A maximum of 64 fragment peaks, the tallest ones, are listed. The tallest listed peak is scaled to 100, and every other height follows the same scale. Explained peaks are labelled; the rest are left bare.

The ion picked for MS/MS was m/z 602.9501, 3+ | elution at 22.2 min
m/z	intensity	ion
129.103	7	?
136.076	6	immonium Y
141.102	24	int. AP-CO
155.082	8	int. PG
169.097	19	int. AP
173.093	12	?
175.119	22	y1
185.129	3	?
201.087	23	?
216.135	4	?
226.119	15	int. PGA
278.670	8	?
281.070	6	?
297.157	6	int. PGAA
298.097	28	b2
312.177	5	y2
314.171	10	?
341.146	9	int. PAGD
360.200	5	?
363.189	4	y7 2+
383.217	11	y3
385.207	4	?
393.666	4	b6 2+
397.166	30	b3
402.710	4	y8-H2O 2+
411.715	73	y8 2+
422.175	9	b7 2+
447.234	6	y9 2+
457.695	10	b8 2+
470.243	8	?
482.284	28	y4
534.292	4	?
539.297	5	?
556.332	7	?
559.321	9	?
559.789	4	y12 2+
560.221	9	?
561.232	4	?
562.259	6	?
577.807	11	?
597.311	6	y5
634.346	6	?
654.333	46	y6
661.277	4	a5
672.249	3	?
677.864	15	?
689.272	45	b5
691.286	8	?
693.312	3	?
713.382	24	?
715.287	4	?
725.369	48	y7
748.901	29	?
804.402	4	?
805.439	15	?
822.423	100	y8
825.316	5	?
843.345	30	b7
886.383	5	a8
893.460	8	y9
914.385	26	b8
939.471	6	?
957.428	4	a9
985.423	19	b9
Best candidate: C(cam)HVYEPGAAPAGDVAHR (very high)
Theoretical neutral mass: 1805.8268 Da
Explained intensity: 71%
Bond coverage: 14 of 16
Organism: Paracoccus denitrificans
Precursor neutral mass: 1805.828 Da

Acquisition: The analysed material came from Paracoccus denitrificans PD1222. Sample details: strain: PD1222; material: cells; time: mid-exponential phase; extract: SDS lysate, tryptic peptides (SP3). Proteins were cut into peptides with trypsin. The peptides were measured on Q Exactive.